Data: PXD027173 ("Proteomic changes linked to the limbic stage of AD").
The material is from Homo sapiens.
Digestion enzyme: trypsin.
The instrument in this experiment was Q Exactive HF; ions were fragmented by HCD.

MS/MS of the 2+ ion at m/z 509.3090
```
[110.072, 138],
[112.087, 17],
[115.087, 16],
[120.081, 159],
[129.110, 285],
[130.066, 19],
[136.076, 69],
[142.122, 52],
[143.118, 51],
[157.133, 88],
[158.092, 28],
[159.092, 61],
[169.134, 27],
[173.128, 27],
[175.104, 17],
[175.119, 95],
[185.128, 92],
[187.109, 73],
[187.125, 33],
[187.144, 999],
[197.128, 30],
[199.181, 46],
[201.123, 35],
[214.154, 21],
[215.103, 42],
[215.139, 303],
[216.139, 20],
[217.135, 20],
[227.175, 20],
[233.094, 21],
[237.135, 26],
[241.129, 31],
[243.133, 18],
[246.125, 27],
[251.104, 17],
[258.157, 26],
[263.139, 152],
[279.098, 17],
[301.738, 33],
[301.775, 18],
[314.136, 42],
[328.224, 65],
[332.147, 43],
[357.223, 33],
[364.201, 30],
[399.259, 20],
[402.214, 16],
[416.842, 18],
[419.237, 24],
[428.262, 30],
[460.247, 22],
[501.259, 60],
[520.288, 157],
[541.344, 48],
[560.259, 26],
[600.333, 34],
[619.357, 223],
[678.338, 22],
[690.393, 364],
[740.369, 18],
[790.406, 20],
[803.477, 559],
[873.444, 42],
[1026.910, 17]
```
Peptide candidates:
1. TILAVTRPF 90%
2. TLLAVTRPF 10%
PTMs: none
Chemical formula: C48H80N12O12
Calculated mass: 1016.6019 Da
Precursor error: +1.6 ppm
Observed mass: 1016.603 Da
Annotated peaks for the first candidate:
mz,ion
112.087,imm R-NH3
120.081,imm F
157.133,int LA-CO
173.128,int VT-CO
185.128,int LA
187.144,a_2
197.128,b_2-H2O
199.181,int IL-CO
201.123,int VT
215.139,b_2
227.175,int IL
258.157,int TR
263.139,y_2
328.224,b_3
357.223,int VTR
399.259,b_4
402.214,y_3-NH3
419.237,y_3
428.262,int AVTR
520.288,y_4
619.357,y_5
690.393,y_6
803.477,y_7